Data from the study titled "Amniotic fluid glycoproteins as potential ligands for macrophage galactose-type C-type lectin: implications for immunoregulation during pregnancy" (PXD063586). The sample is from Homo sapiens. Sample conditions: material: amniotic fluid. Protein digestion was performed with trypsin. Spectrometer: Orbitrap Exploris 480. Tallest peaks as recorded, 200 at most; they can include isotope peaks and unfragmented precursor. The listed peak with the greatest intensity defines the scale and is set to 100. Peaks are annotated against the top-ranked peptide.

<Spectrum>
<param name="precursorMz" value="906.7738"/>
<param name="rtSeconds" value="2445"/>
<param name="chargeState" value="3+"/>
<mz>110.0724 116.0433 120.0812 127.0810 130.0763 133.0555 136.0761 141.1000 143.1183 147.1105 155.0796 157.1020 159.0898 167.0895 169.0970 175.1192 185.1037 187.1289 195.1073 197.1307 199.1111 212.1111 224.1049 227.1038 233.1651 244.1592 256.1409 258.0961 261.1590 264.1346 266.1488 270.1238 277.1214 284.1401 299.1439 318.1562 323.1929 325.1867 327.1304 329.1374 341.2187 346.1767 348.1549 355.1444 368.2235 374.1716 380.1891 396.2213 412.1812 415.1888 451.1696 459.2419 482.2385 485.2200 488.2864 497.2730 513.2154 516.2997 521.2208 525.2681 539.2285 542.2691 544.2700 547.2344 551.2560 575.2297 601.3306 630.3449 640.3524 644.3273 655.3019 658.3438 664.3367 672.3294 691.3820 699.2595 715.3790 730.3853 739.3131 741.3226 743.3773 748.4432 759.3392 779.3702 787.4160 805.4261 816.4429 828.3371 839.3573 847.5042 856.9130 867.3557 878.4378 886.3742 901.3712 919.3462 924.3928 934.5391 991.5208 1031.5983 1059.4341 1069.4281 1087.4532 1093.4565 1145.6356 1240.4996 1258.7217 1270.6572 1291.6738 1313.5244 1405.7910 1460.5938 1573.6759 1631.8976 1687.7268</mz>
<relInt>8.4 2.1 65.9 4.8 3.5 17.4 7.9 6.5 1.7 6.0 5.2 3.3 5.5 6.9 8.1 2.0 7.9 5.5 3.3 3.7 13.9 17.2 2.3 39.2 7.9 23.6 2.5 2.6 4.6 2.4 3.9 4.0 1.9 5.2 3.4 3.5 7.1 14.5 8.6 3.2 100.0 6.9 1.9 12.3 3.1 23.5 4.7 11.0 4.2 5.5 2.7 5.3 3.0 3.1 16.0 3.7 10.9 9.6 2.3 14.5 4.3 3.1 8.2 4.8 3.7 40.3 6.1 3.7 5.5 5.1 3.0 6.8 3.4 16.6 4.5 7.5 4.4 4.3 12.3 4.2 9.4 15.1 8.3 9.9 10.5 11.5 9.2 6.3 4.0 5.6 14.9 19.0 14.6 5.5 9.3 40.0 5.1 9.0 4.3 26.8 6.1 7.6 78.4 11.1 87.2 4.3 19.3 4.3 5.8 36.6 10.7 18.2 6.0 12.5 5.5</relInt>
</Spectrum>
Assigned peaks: y_1 at 147.1105 | y_3 at 341.2187 | y_4 at 488.2864 | y_6 at 748.4432 | y_7 at 847.5042 | y_8 at 934.5391 | y_9 at 1031.5983 | y_9++ at 516.2997 | y_11 at 1145.6356 | y_12 at 1258.7217 | y_13 at 1405.7910 | y_15 at 1631.8976 | y_15++ at 816.4429 | b_5 at 575.2297 | b_8 at 919.3462 | b_12 at 1313.5244 | b_13 at 1460.5938 | b_14 at 1573.6759 | b_16 at 1687.7268 | b_10-H2O at 1069.4281 | a_5 at 547.2344 | internal-PA at 169.0970 | internal-PE at 227.1038 | internal-FL-CO at 233.1651 | internal-FL at 261.1590 | internal-PAP at 266.1488 | internal-LGGP at 325.1867 | internal-PPC[Carbamidomethyl] at 355.1444 | internal-PEF at 374.1716 | internal-PSC[Carbamidomethyl]PA at 513.2154 | internal-PPC[Carbamidomethyl]PS at 539.2285 | internal-PSVFLF at 691.3820 | internal-PPC[Carbamidomethyl]PSC[Carbamidomethyl] at 699.2595 | imm. F at 120.0812 | imm. Y at 136.0761
Top candidate: YGPPC[Carbamidomethyl]PSC[Carbamidomethyl]PAPEFLGGPSVFLFPPK
Confidence: 0.99
Also possible: none
PTMs: carbamidomethylation on C5 and carbamidomethylation on C8; Calculated monoisotopic mass: 2717.3022 Da; Backbone bonds with an ion: 13 of 24; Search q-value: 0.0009; Protein match: Immunoglobulin heavy constant gamma 4 (IGHG4, P01861); Location: 102-126; Organism: Homo sapiens